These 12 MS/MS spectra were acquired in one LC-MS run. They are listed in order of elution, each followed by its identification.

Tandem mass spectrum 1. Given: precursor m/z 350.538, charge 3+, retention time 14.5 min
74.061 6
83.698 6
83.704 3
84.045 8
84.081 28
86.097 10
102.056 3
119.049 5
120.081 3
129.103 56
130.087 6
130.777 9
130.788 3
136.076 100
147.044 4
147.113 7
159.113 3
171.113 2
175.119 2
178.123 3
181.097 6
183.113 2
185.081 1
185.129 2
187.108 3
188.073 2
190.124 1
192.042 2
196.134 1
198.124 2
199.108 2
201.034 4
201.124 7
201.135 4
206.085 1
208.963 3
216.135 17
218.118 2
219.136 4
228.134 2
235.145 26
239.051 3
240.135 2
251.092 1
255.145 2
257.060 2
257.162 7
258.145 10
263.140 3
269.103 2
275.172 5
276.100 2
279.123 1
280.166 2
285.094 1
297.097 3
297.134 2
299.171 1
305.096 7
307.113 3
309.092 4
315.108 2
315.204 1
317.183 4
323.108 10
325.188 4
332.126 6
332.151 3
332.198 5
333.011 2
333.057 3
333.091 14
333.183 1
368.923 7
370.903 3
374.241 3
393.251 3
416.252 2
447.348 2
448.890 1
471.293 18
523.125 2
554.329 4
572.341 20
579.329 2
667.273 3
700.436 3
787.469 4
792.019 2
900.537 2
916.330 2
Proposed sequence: YVSKTPVQK
Confidence in the match: very high
Matched peaks:
74.061: y1 2+
84.045: imm. Q-NH3
84.081: imm. K-NH3
129.103: y1-H2O
130.087: y1-NH3
136.076: imm. Y
147.113: y1
235.145: a2
257.162: y2-H2O
258.145: y2-NH3
263.140: b2
275.172: y2
299.171: SKT-H2O internal
315.204: VSK internal
317.183: SKT internal
325.188: PVQ internal
374.241: y3
416.252: VSKT internal
471.293: y4
554.329: y5-H2O
572.341: y5
700.436: y6
787.469: y7

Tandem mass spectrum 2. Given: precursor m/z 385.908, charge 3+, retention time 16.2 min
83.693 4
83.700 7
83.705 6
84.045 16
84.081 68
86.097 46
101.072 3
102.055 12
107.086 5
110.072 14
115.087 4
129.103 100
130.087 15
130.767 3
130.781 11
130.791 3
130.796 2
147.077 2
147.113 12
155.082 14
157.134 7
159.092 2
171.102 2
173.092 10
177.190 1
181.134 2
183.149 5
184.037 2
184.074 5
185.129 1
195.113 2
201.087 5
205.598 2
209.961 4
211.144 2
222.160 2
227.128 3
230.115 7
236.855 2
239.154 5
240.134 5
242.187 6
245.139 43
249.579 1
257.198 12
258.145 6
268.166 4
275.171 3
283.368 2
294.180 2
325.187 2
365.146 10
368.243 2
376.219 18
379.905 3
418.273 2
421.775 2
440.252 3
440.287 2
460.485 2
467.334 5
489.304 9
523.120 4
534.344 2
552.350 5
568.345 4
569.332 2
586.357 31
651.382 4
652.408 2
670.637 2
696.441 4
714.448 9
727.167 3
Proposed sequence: EAIKKPLTQK
Confidence in the match: very high
Matched peaks:
84.045: imm. E-H2O
84.081: imm. K-NH3
86.097: imm. L/I
101.072: imm. Q
102.055: a1
129.103: y1-H2O
130.087: y1-NH3
147.113: y1
173.092: a2
201.087: b2
258.145: y2-NH3
275.171: y2
376.219: y3
379.905: precursor-H2O 3+
421.775: y7 2+
440.252: PLTQ internal
440.287: KPLT internal
467.334: IKKP internal
489.304: y4
552.350: b5-H2O
568.345: y5-H2O
569.332: y5-NH3
586.357: y5
696.441: y6-H2O
714.448: y6

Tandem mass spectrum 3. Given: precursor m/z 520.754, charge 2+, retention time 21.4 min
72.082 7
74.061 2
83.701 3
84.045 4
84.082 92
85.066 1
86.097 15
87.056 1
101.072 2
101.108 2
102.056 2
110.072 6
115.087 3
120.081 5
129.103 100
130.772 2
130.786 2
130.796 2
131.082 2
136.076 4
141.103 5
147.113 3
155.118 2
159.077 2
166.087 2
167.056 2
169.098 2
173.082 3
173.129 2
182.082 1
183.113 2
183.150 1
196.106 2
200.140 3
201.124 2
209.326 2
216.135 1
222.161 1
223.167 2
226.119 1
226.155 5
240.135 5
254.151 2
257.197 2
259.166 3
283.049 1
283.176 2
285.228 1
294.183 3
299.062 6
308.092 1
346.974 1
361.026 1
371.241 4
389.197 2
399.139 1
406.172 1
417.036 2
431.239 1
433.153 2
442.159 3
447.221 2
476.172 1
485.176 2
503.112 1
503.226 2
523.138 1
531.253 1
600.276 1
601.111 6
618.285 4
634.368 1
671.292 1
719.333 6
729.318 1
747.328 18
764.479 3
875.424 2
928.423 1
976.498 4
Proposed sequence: GSRETSEKF
Confidence in the match: high
Matched peaks:
74.061: imm. T
84.045: imm. E-H2O
84.082: imm. K-NH3
101.108: imm. K
102.056: imm. E
120.081: imm. F
166.087: y1
294.183: y2
531.253: b5
600.276: b6-H2O
618.285: b6
719.333: a7
729.318: b7-H2O
747.328: b7
875.424: b8

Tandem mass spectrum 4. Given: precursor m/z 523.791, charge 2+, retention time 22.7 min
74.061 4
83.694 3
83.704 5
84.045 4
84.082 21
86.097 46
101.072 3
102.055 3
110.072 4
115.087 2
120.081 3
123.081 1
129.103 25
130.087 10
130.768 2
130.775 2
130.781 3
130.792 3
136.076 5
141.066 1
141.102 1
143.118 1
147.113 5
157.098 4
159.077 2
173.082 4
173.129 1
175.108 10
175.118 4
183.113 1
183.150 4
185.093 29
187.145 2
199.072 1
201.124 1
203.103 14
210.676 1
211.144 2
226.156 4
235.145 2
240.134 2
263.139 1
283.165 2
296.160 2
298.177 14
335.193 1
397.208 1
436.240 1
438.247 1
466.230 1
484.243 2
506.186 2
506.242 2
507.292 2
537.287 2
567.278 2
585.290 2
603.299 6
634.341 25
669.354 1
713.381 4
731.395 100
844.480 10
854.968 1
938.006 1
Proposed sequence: TTLPPTTSTK
Confidence in the match: very high
Matched peaks:
74.061: a1
84.082: imm. K-NH3
86.097: imm. L/I
129.103: y1-H2O
130.087: y1-NH3
147.113: y1
175.108: a2
183.150: LP-CO internal
185.093: b2-H2O
203.103: b2
211.144: LP internal
296.160: PPT internal
298.177: b3-H2O
335.193: y3
397.208: PPTT internal
436.240: y4
484.243: PPTTS internal
537.287: y5
585.290: PPTTST internal
634.341: y6
713.381: y7-H2O
731.395: y7
844.480: y8

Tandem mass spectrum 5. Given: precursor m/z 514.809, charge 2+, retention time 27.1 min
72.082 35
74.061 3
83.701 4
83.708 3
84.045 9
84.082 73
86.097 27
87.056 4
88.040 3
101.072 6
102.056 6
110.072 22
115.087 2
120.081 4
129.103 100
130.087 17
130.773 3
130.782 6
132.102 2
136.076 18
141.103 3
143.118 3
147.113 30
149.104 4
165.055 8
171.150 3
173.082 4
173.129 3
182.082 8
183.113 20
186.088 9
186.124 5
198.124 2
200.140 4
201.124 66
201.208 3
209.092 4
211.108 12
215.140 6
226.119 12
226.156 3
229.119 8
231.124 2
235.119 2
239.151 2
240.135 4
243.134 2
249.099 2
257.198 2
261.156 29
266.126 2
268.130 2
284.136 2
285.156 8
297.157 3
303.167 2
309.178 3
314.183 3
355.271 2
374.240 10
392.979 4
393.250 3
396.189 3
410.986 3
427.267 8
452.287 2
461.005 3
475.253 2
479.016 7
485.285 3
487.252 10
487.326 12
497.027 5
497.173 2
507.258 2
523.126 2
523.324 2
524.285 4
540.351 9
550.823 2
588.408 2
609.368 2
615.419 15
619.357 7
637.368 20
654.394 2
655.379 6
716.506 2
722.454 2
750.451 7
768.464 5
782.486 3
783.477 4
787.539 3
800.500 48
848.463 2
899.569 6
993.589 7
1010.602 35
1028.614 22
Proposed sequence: EVGQKLINK
Confidence in the match: very high
Matched peaks:
72.082: imm. V
84.045: imm. E-H2O
84.082: imm. K-NH3
86.097: imm. L/I
87.056: imm. N
101.072: imm. Q
102.056: a1
129.103: y1-H2O
130.087: y1-NH3
147.113: y1
201.124: a2
211.108: b2-H2O
229.119: b2
261.156: y2
268.130: b3-H2O
285.156: VGQ internal
314.183: GQK internal
355.271: KLI internal
374.240: y3
396.189: b4-H2O
427.267: GQKL internal
487.326: y4
524.285: b5-H2O
615.419: y5
637.368: b6-H2O
655.379: b6
750.451: b7-H2O
768.464: b7
783.477: y7-NH3
800.500: y7
899.569: y8
1028.614: precursor

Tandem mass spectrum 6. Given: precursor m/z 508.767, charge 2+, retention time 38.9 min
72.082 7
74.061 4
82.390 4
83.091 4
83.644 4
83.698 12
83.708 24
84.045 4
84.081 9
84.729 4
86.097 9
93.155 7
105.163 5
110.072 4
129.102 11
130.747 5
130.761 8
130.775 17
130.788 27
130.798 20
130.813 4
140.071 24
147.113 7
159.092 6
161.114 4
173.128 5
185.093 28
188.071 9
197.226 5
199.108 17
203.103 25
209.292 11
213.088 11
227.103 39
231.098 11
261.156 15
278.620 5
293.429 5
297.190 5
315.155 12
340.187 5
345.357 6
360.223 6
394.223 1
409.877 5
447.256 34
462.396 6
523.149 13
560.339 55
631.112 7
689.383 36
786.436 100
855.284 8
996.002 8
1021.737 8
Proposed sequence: ETPEISVGGK
Confidence in the match: very high
Matched peaks:
72.082: imm. V
74.061: imm. T
84.045: imm. E-H2O
84.081: imm. K-NH3
86.097: imm. L/I
129.102: y1-H2O
147.113: y1
199.108: TP internal
203.103: a2
213.088: b2-H2O
227.103: PE internal
231.098: b2
261.156: y3
340.187: PEI internal
360.223: y4
447.256: y5
560.339: y6
689.383: y7
786.436: y8

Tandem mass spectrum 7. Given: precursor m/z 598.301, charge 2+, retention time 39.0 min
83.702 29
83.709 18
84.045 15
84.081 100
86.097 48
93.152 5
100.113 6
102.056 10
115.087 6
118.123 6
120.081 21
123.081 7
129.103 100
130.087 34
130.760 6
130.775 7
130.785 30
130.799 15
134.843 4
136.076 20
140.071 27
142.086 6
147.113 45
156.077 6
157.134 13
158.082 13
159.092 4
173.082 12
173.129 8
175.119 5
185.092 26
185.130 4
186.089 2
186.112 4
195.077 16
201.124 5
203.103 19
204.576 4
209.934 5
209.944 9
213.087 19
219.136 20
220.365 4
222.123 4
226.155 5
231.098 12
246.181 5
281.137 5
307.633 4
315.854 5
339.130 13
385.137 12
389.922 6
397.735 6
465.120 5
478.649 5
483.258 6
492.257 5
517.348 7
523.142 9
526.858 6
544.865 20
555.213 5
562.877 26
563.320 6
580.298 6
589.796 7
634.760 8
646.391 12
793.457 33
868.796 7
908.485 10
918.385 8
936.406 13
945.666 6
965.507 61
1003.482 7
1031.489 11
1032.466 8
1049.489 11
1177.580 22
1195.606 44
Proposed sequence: ETGDFERTLK
Confidence in the match: very high
Matched peaks:
84.045: imm. E-H2O
84.081: imm. K-NH3
86.097: imm. L/I
102.056: a1
120.081: imm. F
129.103: y1-H2O
130.087: y1-NH3
147.113: y1
203.103: a2
213.087: b2-H2O
231.098: b2
385.137: b4-H2O
483.258: y8 2+
517.348: y4
646.391: y5
793.457: y6
908.485: y7
936.406: b8
965.507: y8
1031.489: b9-H2O
1032.466: b9-NH3
1049.489: b9

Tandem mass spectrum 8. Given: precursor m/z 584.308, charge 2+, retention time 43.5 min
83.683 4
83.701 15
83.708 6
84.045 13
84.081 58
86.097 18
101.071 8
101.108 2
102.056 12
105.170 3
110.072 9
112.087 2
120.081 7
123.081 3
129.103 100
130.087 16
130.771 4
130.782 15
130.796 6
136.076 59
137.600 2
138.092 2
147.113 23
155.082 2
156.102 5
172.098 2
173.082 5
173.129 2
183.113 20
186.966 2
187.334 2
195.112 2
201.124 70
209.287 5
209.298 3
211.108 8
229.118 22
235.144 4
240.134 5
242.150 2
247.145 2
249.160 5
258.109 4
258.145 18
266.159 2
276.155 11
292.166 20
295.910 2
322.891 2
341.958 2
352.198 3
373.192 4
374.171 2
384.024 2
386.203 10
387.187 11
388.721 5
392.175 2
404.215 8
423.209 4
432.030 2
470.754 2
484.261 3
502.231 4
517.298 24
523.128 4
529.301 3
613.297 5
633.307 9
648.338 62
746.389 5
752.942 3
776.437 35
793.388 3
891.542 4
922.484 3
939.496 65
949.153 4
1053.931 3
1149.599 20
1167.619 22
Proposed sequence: EVYKMLQEK
Confidence in the match: very high
Matched peaks:
84.045: imm. E-H2O
84.081: imm. K-NH3
86.097: imm. L/I
101.071: imm. Q
101.108: imm. K
102.056: a1
129.103: y1-H2O
130.087: y1-NH3
136.076: imm. Y
147.113: y1
201.124: a2
211.108: b2-H2O
229.118: b2
242.150: LQ internal
258.109: QE internal
258.145: y2-H2O
276.155: y2
292.166: YK internal
373.192: MLQ internal
374.171: b3-H2O
386.203: y3-H2O
387.187: y3-NH3
388.721: y6 2+
404.215: y3
423.209: YKM internal
502.231: MLQE internal
517.298: y4
633.307: b5-H2O
648.338: y5
746.389: b6-H2O
776.437: y6
939.496: y7

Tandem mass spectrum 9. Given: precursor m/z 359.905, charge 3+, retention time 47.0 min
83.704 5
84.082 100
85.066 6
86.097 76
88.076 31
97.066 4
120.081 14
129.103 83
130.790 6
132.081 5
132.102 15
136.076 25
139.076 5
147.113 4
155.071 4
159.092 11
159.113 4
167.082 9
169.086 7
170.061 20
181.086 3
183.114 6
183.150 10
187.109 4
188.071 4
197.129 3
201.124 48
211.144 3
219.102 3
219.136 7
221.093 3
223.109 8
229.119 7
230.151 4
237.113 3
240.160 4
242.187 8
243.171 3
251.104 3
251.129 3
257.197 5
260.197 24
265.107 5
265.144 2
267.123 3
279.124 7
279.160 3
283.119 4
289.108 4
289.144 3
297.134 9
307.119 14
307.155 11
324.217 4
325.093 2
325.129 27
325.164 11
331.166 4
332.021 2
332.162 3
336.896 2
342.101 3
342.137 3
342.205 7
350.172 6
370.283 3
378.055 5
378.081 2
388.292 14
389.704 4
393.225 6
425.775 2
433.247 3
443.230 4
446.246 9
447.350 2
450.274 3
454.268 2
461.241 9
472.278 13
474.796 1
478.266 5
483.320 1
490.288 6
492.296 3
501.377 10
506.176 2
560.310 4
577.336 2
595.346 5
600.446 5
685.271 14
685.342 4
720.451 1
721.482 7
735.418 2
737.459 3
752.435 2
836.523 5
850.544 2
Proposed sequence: KVSYVIKKL
Confidence in the match: very high
Matched peaks:
84.082: imm. K-NH3
86.097: imm. L/I
132.102: y1
136.076: imm. Y
211.144: b2-NH3
242.187: y2-H2O
243.171: y2-NH3
260.197: y2
332.162: VSY-H2O internal
350.172: VSY internal
370.283: y3-H2O
388.292: y3
425.775: y7 2+
450.274: a4
461.241: b4-NH3
478.266: b4
501.377: y4
560.310: b5-NH3
577.336: b5
600.446: y5
850.544: y7

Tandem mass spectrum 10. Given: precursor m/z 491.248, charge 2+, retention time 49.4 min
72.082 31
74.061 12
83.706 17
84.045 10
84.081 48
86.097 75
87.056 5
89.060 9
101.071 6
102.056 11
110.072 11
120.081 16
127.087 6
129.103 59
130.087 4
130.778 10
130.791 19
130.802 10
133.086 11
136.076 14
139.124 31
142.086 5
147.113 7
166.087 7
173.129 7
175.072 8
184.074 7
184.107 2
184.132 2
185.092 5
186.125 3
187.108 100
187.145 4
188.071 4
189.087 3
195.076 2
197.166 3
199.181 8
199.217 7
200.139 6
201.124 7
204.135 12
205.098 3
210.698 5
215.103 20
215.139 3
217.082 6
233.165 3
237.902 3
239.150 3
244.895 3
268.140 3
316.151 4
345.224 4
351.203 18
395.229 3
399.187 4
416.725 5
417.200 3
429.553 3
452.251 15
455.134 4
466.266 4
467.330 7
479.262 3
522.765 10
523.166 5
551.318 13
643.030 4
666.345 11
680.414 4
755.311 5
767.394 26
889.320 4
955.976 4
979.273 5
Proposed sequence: DVTDVTFGK
Confidence in the match: very high
Matched peaks:
72.082: imm. V
74.061: imm. T
84.081: imm. K-NH3
120.081: imm. F
129.103: y1-H2O
130.087: y1-NH3
147.113: y1
186.125: y2-H2O
187.108: a2
204.135: y2
215.103: b2
316.151: b3
351.203: y3
417.200: TDVT internal
452.251: y4
551.318: y5
666.345: y6
767.394: y7

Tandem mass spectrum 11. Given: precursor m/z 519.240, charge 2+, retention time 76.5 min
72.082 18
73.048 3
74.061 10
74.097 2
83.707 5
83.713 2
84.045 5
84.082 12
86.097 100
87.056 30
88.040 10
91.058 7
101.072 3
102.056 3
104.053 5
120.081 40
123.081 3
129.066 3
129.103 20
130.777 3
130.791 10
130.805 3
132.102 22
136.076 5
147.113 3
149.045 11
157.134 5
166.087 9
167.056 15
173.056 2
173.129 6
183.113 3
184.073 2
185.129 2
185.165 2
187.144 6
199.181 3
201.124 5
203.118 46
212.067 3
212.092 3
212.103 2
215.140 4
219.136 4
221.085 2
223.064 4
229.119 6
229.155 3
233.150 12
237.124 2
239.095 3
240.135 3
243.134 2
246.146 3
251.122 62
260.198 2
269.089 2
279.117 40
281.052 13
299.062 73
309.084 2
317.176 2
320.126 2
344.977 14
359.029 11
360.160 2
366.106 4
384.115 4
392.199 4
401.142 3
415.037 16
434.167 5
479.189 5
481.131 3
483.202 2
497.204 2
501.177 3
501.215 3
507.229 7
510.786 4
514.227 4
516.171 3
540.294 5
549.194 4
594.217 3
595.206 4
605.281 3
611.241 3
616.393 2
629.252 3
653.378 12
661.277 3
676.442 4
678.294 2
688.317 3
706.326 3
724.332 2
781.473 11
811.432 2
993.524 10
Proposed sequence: FMLDGNNNL
Confidence in the match: very high
Matched peaks:
86.097: imm. L/I
87.056: imm. N
88.040: imm. D
104.053: imm. M
120.081: imm. F
132.102: y1
229.119: y2-NH3
246.146: y2
251.122: a2
279.117: b2
360.160: MLD internal
392.199: b3
401.142: DGNN internal
507.229: b4
514.227: y5-NH3
629.252: y6-NH3
678.294: b6

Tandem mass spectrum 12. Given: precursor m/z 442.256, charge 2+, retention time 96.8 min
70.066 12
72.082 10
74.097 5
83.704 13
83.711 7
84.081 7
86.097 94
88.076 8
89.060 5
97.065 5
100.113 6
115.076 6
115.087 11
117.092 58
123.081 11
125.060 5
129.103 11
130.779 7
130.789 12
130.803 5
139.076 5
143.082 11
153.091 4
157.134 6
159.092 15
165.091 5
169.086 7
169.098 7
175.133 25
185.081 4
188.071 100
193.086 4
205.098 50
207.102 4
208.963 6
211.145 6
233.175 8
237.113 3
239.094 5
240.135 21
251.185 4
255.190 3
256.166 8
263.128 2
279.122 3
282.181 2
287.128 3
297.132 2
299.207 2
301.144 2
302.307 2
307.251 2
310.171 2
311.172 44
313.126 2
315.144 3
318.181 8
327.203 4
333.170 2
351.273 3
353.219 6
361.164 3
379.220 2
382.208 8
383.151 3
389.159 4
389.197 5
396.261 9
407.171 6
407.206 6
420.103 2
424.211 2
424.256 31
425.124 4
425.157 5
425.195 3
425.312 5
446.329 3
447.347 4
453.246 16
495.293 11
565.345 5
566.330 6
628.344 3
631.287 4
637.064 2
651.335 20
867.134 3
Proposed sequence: AALPAAALW
Confidence in the match: very high
Matched peaks:
70.066: imm. P
86.097: imm. L/I
115.087: a2
143.082: b2
159.092: imm. W
205.098: y1
240.135: PAA internal
256.166: b3
282.181: ALP internal
311.172: PAAA internal
318.181: y2
327.203: AAAL internal
353.219: b4
396.261: a5
424.256: b5
495.293: b6
566.330: b7
628.344: y6

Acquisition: Sample: Homo sapiens. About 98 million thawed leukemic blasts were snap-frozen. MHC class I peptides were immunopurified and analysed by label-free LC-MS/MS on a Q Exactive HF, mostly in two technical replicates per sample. The sample: material: leukemic blasts; clinical group: acute myeloid leukemia; extract: MHC class I peptides. Protease treatment was omitted before the peptides were measured. Instrument of acquisition: Q Exactive HF.